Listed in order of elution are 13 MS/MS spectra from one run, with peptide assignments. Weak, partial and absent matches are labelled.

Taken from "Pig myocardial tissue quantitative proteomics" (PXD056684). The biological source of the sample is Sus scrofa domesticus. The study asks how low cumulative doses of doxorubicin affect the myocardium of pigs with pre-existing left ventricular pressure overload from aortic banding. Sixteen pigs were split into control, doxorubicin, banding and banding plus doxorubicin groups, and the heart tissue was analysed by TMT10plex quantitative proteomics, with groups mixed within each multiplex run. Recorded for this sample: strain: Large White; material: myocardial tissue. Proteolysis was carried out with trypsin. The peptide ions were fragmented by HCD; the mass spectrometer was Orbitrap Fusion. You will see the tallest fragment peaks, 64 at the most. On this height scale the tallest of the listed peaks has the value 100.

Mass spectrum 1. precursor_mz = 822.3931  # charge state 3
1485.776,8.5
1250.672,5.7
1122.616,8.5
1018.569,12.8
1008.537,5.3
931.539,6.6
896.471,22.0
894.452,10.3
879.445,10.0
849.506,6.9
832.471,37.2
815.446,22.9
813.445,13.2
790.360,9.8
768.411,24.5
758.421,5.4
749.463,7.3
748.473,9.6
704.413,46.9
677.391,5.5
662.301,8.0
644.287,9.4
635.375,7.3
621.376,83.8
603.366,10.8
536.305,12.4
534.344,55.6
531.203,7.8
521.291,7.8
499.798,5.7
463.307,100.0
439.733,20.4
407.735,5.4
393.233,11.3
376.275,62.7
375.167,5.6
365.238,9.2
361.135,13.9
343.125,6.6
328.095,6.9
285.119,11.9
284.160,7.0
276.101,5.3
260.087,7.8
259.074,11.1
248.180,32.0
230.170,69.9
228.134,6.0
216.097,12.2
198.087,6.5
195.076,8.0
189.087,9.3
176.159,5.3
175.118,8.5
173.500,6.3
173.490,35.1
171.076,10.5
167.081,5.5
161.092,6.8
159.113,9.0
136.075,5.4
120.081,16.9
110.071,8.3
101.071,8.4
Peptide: TSGDTSLQGSFSSQSVQM[+15.9949]SASK[+229.1629]
Reliability: high, 90%
Other candidates: -
Calculated monoisotopic mass: 2464.1591 Da
Precursor error: -0.6 ppm
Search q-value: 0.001
Observed mass: 2464.157 Da
Peaks accounted for:
376.28 → y1
463.31 → y2
534.34 → y3
621.38 → y4
768.41 → y5
896.47 → y6
189.09 → b2
361.14 → b4
662.30 → b7
790.36 → b8
603.37 → y4-H2O
704.41 → y5-CH4SO
832.47 → y6-CH4SO
879.45 → y6-NH3
439.73 → y6-H2O++
931.54 → y7-CH4SO
1018.57 → y8-CH4SO
171.08 → b2-H2O
343.13 → b4-H2O
531.20 → b6-H2O
644.29 → b7-H2O
161.09 → a2
198.09 → int. SQ-H2O
216.10 → int. SQ
228.13 → int. VQ
260.09 → int. SGD
276.10 → int. QM[+15.9949]
375.17 → int. VQM[+15.9949]
101.07 → imm. Q
120.08 → imm. F
230.17 → cleaved tag

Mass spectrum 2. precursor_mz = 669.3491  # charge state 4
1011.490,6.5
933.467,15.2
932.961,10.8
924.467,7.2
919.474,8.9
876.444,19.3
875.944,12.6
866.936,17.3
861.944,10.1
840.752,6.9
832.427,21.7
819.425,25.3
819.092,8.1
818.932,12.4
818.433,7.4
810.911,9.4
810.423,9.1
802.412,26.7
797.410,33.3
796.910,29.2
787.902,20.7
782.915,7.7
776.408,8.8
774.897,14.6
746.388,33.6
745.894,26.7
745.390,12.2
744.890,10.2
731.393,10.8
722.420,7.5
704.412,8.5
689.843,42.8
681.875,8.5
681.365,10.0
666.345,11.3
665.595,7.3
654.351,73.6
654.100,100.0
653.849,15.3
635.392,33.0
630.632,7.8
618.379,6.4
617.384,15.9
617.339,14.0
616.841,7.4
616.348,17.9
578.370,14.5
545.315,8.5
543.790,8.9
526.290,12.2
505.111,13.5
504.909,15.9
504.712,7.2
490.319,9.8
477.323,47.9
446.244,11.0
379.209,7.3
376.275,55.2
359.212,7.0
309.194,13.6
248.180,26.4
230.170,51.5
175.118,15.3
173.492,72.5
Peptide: [+229.1629]-ESVAADAGRYEITASNSSGTTK[+229.1629] picked at isotope +1
Reliability: very high, 99%
Other candidates: -
Calculated monoisotopic mass: 2672.3659 Da
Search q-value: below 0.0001
Observed mass: 2673.367 Da (M+1 peak)
Peaks accounted for:
376.28 → y1
477.32 → y2
578.37 → y3
635.39 → y4
722.42 → y5
359.21 → b1
446.24 → b2
545.32 → b3
616.35 → b4
802.41 → b6
543.79 → b9++
689.84 → b11++
746.39 → b12++
796.91 → b13++
832.43 → b14++
875.94 → b15++
932.96 → b16++
617.38 → y4-H2O
309.19 → y4-H2O++
704.41 → y5-H2O
787.90 → b13-H2O++
866.94 → b15-H2O++
1011.49 → b18-NH3++
230.17 → cleaved tag
797.41 → b13++ 13C
876.44 → b15++ 13C
933.47 → b16++ 13C

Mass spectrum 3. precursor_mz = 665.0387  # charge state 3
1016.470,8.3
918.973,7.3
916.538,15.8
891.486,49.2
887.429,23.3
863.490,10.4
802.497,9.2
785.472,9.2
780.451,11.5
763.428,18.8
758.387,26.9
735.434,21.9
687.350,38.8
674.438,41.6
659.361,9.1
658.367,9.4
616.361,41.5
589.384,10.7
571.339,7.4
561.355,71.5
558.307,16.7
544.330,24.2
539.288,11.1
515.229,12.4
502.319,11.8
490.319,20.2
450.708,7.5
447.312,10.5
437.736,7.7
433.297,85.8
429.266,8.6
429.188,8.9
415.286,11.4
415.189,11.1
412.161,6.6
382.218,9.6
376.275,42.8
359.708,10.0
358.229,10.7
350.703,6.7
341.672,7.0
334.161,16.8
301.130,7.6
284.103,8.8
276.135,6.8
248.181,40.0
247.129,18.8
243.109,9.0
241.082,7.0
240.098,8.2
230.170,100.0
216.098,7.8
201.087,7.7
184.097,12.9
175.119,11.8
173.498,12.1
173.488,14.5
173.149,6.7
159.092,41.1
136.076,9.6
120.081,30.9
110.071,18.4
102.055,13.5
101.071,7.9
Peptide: K[+229.1629]GSNFQWNQLQGK[+229.1629]
Reliability: high, 95%
Other candidates: -
Calculated monoisotopic mass: 1992.0947 Da
Precursor error: -0.2 ppm
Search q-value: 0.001
Observed mass: 1992.094 Da
Peaks accounted for:
376.28 → y1
433.30 → y2
561.36 → y3
674.44 → y4
802.50 → y5
916.54 → y6
415.29 → b2
502.32 → b3
616.36 → b4
763.43 → b5
382.22 → b5++
891.49 → b6
539.29 → b7++
544.33 → y3-NH3
785.47 → y5-NH3
437.74 → b6-NH3++
735.43 → a5
863.49 → a6
659.36 → precursor-NH3+++
243.11 → int. NQ
276.14 → int. FQ
301.13 → int. WN
429.19 → int. QWN
101.07 → imm. Q
120.08 → imm. F
159.09 → imm. W
230.17 → cleaved tag

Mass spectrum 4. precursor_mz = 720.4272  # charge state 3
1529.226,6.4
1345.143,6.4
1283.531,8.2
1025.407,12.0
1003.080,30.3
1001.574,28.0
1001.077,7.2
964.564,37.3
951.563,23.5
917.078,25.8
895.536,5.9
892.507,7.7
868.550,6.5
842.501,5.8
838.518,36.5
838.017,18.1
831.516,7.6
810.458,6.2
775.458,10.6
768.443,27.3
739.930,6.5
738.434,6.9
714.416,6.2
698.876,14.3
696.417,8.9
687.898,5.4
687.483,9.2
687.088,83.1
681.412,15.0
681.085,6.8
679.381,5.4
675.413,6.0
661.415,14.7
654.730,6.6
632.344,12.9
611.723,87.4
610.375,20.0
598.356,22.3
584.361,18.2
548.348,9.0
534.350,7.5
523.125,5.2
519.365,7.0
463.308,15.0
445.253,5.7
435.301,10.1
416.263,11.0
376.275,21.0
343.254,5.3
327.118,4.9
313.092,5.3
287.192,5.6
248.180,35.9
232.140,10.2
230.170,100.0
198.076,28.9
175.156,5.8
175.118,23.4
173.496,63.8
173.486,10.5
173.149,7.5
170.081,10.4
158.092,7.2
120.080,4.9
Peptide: [+229.1629]-PEPGK[+100.0160]K[+229.1629]PVSAFSK[+229.1629]
Reliability: moderate, 65%
Other candidates: anything else (very low, 35%)
Observed mass: 2158.260 Da
Peaks accounted for:
376.28 → y1
463.31 → y2
610.38 → y3
681.41 → y4
768.44 → y5
964.56 → y7
661.42 → y8++
598.36 → b6++
696.42 → b8++
739.93 → b9++
775.46 → b10++
892.51 → b12++
687.90 → b8-NH3++
714.42 → precursor-H2O+++
120.08 → imm. F
230.17 → cleaved tag

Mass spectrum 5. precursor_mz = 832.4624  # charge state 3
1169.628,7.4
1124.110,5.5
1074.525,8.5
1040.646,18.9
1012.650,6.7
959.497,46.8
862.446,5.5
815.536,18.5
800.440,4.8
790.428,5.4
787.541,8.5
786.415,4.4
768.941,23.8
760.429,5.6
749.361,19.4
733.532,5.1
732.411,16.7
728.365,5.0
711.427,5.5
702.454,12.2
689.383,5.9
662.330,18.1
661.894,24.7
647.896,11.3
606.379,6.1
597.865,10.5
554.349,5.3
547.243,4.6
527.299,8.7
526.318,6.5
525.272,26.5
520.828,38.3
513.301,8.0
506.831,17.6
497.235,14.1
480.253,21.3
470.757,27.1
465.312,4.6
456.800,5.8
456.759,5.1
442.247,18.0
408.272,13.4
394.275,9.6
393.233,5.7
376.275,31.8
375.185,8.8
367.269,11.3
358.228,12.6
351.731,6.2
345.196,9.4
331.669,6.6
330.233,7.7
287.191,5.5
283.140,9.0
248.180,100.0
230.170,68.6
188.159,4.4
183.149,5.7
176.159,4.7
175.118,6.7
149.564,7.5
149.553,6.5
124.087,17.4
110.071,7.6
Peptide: no peptide assigned
Observed mass: 2494.365 Da

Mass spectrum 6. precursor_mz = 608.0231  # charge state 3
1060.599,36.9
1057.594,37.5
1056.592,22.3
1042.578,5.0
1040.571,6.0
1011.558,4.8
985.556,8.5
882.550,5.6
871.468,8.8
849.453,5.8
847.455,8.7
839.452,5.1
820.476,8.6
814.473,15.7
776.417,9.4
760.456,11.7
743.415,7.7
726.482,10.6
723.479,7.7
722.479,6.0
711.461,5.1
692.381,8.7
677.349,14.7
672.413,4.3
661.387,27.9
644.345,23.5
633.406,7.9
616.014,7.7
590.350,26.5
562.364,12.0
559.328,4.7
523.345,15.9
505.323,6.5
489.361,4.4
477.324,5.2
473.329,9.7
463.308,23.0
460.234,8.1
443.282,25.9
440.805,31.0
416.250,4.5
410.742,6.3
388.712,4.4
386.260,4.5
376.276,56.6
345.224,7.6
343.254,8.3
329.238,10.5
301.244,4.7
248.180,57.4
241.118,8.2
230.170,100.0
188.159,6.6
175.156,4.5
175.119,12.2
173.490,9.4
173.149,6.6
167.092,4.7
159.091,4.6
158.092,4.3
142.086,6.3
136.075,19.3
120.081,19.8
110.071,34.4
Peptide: [+229.1629]-M[+15.9949]NSVVAIDLAVSK[+229.1629] picked at isotope +1
Reliability: high, 85%
Other candidates: anything else (very low, 15%)
Calculated monoisotopic mass: 1820.0483 Da
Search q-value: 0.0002
Observed mass: 1821.047 Da (M+1 peak)
Peaks accounted for:
376.28 → y1
463.31 → y2
677.35 → b4
776.42 → b5
847.46 → b6
230.17 → cleaved tag

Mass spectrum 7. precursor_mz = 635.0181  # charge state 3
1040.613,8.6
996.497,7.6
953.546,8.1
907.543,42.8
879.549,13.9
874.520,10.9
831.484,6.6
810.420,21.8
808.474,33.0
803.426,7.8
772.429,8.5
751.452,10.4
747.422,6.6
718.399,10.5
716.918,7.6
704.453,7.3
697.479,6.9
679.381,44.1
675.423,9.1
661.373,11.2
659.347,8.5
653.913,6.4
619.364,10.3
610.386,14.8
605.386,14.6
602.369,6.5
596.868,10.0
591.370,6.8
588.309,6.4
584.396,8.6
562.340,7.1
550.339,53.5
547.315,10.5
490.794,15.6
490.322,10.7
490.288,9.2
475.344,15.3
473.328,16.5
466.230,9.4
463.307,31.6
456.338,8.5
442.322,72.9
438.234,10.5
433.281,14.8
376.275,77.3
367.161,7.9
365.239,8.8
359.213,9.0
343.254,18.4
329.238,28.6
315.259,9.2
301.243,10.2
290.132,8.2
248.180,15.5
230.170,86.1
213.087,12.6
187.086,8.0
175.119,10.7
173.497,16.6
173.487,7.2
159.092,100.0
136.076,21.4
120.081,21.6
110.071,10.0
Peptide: [+229.1629]-VLPPN[+0.9840]GVWMESSK[+229.1629]
Reliability: high, 95%
Other candidates: -
Calculated monoisotopic mass: 1902.0327 Da
Precursor error: -0.1 ppm
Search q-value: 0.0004
Observed mass: 1902.032 Da
Peaks accounted for:
376.28 → y1
463.31 → y2
550.34 → y3
679.38 → y4
810.42 → y5
996.50 → y6
329.24 → b1
442.32 → b2
751.45 → b5
808.47 → b6
907.54 → b7
661.37 → y4-H2O
301.24 → a1
879.55 → a7
213.09 → int. PN[+0.9840]
367.16 → int. PPN[+0.9840]G
466.23 → int. PPN[+0.9840]GV
159.09 → imm. W
230.17 → cleaved tag

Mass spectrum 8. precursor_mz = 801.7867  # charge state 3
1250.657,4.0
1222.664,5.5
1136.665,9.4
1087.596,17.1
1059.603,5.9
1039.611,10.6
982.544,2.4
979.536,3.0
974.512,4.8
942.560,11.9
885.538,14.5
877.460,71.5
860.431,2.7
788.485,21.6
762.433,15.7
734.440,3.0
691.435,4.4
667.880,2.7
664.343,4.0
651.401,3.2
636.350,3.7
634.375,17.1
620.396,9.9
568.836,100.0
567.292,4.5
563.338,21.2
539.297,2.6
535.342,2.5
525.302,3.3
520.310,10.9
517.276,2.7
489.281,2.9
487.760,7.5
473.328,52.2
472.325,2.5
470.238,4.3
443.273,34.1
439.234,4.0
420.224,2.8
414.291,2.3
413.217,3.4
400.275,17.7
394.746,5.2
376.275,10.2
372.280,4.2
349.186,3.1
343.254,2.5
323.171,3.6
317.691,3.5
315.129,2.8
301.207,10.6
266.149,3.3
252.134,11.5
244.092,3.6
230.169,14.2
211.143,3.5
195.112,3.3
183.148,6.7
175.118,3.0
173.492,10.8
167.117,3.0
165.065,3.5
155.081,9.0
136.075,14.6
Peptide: none found
Observed mass: 2402.338 Da

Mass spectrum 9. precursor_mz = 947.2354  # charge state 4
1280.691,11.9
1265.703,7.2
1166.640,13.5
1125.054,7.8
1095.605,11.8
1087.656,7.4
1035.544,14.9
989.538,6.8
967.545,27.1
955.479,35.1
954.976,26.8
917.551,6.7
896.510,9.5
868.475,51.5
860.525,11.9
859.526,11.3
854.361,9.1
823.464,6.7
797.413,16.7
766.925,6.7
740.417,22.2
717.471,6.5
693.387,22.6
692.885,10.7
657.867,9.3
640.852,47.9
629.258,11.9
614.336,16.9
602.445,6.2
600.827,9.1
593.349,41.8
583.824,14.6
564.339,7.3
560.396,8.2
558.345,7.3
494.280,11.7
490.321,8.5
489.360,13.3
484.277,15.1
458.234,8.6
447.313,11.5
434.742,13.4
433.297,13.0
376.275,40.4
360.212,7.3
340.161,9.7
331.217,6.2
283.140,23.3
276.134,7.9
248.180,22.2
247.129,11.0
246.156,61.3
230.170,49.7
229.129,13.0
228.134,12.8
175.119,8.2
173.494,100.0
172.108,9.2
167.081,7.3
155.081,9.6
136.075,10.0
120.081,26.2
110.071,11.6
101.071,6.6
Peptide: [+229.1629]-TYVFQVQAVNSAGPGQPSMPTDPVLLEDRPDAR picked at isotope +1
Reliability: very high, 98%
Other candidates: -
Calculated monoisotopic mass: 3783.9093 Da
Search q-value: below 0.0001
Observed mass: 3784.912 Da (M+1 peak)
Peaks accounted for:
175.12 → y1
246.16 → y2
458.23 → y4
614.34 → y5
1280.69 → y11
640.85 → y11++
797.41 → y14++
954.98 → y17++
331.22 → b1
494.28 → b2
593.35 → b3
740.42 → b4
868.48 → b5
967.55 → b6
1095.61 → b7
1166.64 → b8
1265.70 → b9
229.13 → y2-NH3
155.08 → int. GP
228.13 → int. QV
276.13 → int. FQ
283.14 → int. PGQ
340.16 → int. GPGQ
629.26 → int. PSMPTD
101.07 → imm. Q
120.08 → imm. F
136.08 → imm. Y
230.17 → cleaved tag
955.48 → y17++ 13C

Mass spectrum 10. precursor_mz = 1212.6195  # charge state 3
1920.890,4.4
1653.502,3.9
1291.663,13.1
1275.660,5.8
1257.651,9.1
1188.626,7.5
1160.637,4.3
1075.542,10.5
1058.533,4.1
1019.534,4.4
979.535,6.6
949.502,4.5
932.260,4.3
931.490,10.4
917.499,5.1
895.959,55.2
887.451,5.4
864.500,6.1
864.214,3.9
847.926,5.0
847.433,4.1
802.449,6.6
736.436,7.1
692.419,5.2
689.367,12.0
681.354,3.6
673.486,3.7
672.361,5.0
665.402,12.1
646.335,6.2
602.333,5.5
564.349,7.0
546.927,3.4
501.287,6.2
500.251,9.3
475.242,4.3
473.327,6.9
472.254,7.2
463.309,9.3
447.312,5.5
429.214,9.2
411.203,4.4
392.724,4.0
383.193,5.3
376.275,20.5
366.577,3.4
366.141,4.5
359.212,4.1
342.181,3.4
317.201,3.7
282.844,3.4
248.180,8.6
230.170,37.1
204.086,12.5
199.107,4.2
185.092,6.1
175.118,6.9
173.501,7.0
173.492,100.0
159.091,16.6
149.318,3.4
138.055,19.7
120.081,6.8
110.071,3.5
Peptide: [+229.1629]-EAATSLESGLSWPSPTPPFSAPSQDQATTSK[+229.1629] picked at isotope +2
Reliability: very high, 99%
Other candidates: -
Calculated monoisotopic mass: 3632.8252 Da
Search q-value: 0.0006
Observed mass: 3634.837 Da (M+2 peak)
Peaks accounted for:
376.28 → y1
463.31 → y2
564.35 → y3
665.40 → y4
736.44 → y5
864.50 → y6
979.54 → y7
1291.66 → y10
646.34 → y10++
847.43 → y14++
895.96 → y15++
359.21 → b1
501.29 → b3
602.33 → b4
689.37 → b5
802.45 → b6
931.49 → b7
1075.54 → b9
1188.63 → b10
1275.66 → b11
887.45 → y15-NH3++
1257.65 → b11-H2O
1160.64 → a10
185.09 → int. PS
199.11 → int. PT
342.18 → int. PPF
383.19 → int. PSPT
429.21 → int. PPFS
500.25 → int. PPFSA
120.08 → imm. F
159.09 → imm. W
230.17 → cleaved tag

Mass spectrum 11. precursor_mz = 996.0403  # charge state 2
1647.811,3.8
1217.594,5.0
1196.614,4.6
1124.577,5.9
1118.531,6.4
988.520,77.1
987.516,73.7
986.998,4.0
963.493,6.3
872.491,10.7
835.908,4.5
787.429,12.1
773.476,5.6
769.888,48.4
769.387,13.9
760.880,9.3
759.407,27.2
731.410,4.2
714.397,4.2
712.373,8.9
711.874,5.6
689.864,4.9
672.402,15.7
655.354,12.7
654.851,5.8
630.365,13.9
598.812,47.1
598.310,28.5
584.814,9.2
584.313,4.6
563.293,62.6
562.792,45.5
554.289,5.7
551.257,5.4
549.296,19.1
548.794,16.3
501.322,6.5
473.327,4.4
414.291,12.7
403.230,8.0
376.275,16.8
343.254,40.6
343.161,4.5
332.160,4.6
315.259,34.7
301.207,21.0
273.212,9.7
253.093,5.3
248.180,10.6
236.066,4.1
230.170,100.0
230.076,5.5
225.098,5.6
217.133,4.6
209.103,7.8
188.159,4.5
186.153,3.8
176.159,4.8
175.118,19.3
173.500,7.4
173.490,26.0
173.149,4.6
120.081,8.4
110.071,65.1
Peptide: [+229.1629]-LPFSVVSEDDLAALER picked at isotope +1
Reliability: moderate, 80%
Other candidates: anything else (very low, 20%)
Observed mass: 1990.066 Da (M+1 peak)
Peaks accounted for:
175.12 → y1
672.40 → y6
787.43 → y7
1118.53 → y10
1217.59 → y11
1647.81 → y15
343.25 → b1
773.48 → b5
551.26 → y10-NH3++
315.26 → a1
120.08 → imm. F
230.17 → cleaved tag

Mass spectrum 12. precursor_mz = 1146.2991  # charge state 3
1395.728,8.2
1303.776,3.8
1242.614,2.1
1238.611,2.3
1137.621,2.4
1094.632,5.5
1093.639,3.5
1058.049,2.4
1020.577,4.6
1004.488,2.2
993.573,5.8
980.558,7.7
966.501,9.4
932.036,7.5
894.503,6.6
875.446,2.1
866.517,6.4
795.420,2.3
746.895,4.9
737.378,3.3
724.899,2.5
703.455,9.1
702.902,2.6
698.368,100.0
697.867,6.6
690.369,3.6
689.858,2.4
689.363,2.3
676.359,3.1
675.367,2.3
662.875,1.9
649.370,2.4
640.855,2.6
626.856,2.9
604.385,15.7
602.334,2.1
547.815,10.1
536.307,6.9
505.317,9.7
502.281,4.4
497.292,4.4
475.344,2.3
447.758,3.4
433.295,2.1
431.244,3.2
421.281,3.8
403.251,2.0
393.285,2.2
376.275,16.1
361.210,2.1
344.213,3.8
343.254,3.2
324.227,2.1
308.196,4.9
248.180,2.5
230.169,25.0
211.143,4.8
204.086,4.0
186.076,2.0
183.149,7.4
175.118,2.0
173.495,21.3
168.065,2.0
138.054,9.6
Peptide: [+229.1629]-SNRHVAVTNMNEHSSRSHSIFLIN[+0.9840]VK[+229.1629]
Reliability: low, 40%
Other candidates: [+229.1629]-SNRHVAVTNMNEHSSRSHSIFLINVK[+229.1629] picked at isotope +1 (very low, 30%); anything else (very low, 30%)
Observed mass: 3435.875 Da
Peaks accounted for for the leading candidate:
376.28 → y1
475.34 → y2
703.46 → y4
431.24 → b2
894.50 → b6
447.76 → b6++
993.57 → b7
497.29 → b7++
1094.63 → b8
547.82 → b8++
403.25 → a2
866.52 → a6
230.17 → cleaved tag

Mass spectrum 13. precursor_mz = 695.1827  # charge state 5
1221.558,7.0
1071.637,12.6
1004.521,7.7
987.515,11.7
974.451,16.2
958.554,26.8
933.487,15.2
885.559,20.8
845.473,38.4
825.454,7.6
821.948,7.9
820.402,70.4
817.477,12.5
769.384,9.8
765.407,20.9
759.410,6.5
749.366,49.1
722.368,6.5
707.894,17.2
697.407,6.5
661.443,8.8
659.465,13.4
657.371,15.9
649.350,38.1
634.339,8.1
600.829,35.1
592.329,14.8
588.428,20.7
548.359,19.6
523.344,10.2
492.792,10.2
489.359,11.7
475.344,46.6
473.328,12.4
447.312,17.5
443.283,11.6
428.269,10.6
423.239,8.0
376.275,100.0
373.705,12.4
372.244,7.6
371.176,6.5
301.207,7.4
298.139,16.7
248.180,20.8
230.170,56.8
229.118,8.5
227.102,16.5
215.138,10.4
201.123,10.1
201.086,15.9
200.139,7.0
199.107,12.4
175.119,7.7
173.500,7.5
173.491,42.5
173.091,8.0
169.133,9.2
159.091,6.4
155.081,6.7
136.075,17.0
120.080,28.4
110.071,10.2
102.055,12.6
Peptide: [+229.1629]-SFQGPVLIGSSQGGVNIEDVAAETPEAIVK[+229.1629] picked at isotope +1
Reliability: high, 90%
Other candidates: -
Calculated monoisotopic mass: 3469.8710 Da
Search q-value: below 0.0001
Observed mass: 3470.877 Da (M+1 peak)
Peaks accounted for:
376.28 → y1
475.34 → y2
588.43 → y3
659.47 → y4
885.56 → y6
443.28 → y6++
592.33 → b3
649.35 → b4
845.47 → b6
958.55 → b7
1071.64 → b8
817.48 → a6
298.14 → int. PEA
102.06 → imm. E
120.08 → imm. F
230.17 → cleaved tag